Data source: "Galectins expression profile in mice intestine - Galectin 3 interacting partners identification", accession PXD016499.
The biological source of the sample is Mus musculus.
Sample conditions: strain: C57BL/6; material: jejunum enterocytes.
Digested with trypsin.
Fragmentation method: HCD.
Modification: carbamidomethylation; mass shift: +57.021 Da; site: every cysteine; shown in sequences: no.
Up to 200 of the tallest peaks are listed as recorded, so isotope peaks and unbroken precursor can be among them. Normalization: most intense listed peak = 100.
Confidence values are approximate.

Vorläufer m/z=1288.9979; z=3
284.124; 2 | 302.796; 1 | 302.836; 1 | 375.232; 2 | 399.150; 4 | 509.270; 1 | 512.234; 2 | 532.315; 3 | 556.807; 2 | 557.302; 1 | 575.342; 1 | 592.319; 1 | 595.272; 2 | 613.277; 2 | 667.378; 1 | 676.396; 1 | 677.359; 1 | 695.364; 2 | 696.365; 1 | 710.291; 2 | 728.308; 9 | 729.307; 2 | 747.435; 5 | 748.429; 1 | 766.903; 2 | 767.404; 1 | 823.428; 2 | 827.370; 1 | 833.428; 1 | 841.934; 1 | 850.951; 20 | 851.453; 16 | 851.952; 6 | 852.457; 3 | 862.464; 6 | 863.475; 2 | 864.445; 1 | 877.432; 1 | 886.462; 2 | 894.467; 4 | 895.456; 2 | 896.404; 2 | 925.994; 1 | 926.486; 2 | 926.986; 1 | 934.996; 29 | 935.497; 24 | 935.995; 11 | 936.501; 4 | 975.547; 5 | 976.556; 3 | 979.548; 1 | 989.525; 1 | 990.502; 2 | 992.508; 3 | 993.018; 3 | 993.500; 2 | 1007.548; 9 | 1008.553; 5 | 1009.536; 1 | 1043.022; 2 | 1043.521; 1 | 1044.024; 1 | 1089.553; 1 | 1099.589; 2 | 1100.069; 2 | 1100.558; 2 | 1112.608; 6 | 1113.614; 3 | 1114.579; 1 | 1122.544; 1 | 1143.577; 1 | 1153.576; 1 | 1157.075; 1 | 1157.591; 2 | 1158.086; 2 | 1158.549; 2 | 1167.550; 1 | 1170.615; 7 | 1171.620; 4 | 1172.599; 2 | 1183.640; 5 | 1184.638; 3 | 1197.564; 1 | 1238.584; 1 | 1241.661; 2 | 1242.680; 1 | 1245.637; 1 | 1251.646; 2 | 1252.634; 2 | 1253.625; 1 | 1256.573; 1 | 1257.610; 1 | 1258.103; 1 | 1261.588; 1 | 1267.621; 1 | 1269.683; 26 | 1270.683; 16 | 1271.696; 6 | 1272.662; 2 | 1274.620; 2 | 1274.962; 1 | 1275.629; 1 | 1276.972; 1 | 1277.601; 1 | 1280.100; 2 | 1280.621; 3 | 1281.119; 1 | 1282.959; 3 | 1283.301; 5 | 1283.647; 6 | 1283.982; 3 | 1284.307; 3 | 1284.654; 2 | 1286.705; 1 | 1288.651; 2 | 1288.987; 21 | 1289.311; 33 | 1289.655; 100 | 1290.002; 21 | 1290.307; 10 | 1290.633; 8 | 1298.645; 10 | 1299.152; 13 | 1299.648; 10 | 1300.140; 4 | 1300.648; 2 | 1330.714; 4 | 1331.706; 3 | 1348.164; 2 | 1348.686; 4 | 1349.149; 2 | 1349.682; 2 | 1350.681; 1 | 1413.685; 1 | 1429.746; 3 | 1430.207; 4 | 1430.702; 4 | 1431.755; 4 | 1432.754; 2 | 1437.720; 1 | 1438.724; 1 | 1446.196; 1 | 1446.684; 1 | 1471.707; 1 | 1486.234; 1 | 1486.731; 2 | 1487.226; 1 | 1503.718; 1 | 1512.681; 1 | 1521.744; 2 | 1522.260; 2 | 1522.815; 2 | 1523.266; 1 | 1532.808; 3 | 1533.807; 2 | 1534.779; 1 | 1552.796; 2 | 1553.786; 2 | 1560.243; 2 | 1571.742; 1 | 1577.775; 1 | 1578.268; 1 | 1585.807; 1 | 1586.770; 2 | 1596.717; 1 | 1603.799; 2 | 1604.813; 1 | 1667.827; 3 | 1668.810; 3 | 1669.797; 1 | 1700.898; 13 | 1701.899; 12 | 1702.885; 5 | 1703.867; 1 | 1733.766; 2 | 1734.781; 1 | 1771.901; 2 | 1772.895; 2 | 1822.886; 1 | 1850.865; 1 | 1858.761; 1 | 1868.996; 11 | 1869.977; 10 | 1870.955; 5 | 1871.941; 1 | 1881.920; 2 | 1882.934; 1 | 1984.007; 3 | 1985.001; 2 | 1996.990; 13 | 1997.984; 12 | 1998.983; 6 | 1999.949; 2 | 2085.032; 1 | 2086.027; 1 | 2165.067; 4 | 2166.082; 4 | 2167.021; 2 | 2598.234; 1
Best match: unassigned
Precursor neutral mass: 3863.972 Da